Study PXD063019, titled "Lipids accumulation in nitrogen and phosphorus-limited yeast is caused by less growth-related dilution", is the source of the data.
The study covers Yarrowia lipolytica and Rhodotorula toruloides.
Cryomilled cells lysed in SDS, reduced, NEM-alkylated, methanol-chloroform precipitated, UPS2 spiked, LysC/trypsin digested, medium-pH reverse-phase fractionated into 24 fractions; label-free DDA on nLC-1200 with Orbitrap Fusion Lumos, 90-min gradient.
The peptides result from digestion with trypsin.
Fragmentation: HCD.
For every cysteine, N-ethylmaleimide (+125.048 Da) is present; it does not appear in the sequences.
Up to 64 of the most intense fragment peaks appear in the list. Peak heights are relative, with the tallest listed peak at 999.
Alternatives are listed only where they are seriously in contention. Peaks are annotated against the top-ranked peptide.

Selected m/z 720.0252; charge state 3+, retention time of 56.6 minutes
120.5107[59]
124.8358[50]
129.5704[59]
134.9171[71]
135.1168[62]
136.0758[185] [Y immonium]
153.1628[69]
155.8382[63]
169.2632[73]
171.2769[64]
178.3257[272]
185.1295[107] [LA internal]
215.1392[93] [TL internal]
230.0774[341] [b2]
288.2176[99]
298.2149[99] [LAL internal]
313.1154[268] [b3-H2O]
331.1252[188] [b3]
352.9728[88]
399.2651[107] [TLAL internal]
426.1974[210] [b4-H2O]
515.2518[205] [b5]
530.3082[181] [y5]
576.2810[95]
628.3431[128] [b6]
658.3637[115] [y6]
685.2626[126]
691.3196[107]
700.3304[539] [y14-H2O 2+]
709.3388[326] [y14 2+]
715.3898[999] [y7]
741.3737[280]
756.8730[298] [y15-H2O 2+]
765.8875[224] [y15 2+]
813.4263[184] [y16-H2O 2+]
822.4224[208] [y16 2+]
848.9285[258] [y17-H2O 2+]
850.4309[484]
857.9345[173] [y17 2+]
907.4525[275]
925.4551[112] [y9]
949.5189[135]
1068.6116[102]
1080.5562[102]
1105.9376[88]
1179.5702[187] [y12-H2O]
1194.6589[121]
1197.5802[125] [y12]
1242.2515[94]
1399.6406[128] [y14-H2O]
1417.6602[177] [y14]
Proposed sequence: NDTLALIGYGSQGH[+15.9949]GQGLNAR (75%)